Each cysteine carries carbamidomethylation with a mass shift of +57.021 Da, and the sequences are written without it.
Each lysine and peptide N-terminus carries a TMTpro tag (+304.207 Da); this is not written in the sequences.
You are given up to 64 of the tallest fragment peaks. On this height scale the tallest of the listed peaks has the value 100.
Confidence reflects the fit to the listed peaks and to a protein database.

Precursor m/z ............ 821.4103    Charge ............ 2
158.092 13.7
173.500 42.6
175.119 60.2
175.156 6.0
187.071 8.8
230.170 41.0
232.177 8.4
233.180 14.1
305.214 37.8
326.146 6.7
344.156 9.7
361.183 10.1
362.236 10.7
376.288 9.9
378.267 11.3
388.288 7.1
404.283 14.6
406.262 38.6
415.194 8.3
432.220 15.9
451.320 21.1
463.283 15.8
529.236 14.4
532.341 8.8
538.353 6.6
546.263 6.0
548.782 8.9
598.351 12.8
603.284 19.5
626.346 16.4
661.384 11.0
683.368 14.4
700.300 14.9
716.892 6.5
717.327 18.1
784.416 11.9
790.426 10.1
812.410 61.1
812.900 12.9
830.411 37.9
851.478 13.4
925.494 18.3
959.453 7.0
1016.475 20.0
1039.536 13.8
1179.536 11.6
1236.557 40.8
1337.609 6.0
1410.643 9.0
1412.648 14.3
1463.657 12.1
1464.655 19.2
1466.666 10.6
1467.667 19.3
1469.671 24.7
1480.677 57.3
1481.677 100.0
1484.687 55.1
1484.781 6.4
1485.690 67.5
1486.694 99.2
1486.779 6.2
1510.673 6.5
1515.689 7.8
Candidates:
  TGYGEINGNAGER (high, 99%)
Mods: only the fixed ones | Chemical formula: C62[13C]7H109N19[15N]2O25 | Precursor error: -1.1 ppm | Share of listed intensity explained: 42% | Backbone bonds with an ion: 11 of 12 | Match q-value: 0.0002 | From protein: Nuclear FMR1 interacting protein 2 (Nufip2, D3ZC82) | Organism: Rattus norvegicus | Observed mass: 1640.806 Da | Residues the ladder does not order: G11-E12
Fragment ions:
ion	m/z
y1	175.12
y3	361.18
y4	432.22
y5	546.26
y6	603.28
y7	717.33
y8	830.41
y9	959.45
y10	1016.48
y11	1179.54
y12	1236.56
b1	406.26
b2	463.28
b3	626.35
b4	683.37
b5	812.41
b6	925.49
b7	1039.54
y1-NH3	158.09
y3-NH3	344.16
y4-NH3	415.19
y5-NH3	529.24
y7-NH3	700.30
a1	378.27
a3	598.35
a5	784.42
precursor-NH3 2+	812.90
cleaved tag	305.21

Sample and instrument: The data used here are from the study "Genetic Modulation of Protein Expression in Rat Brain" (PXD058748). Organism of origin: Rattus norvegicus. The sample: material: whole brain. The digesting enzyme was trypsin. The instrument was Orbitrap Fusion, and the fragmentation method was HCD.